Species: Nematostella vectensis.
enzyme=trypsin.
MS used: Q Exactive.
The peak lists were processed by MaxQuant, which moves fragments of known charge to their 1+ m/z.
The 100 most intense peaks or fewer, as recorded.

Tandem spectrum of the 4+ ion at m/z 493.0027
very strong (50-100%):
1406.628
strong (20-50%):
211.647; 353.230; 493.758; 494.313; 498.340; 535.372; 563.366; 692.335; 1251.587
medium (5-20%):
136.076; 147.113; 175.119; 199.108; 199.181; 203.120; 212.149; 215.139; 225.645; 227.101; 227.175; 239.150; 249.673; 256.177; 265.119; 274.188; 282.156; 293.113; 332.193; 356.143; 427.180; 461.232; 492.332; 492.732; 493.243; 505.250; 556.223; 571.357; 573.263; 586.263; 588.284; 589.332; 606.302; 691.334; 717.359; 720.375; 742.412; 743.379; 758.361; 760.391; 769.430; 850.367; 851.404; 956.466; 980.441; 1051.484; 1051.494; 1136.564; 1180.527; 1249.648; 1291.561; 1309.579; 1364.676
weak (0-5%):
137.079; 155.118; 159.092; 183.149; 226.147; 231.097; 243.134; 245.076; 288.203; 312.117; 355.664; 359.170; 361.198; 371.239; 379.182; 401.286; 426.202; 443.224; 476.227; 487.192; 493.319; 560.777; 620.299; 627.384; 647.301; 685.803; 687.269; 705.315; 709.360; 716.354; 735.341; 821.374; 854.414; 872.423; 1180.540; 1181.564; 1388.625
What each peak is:
* 147.113 = y1
* 225.645 = b4²⁺
* 226.147 = b4²⁺ isotope
* 239.150 = b2-NH3
* 256.177 = b2
* 332.193 = y3
* 353.230 = b3
* 356.143 = int. PEE
* 426.202 = y7²⁺
* 427.180 = int. PEEA
* 443.224 = y4-H2O
* 461.232 = y4
* 535.372 = a5
* 556.223 = int. PEEAE
* 563.366 = b5
* 589.332 = y5
* 687.269 = int. PEEAEM
* 720.375 = y6
* 851.404 = y7
* 980.441 = y8
* 1051.494 = y9
* 1180.540 = y10
* 1291.561 = y11-H2O
* 1309.579 = y11
* 1388.625 = y12-H2O
* 1406.628 = y12
Plausible peptides:
1) VRPPLPEEAEMMKEGQK, probability 0.99
Mods: none
Molecular formula: C84H141N23O27S2
Calculated mass: 1967.9809 Da
Share of listed intensity explained: 36%
Backbone bonds with an ion: 14 of 16
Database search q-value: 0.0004
Measured neutral mass: 1967.982 Da
Order not fixed by the main ion series: V1-R2, G15-Q16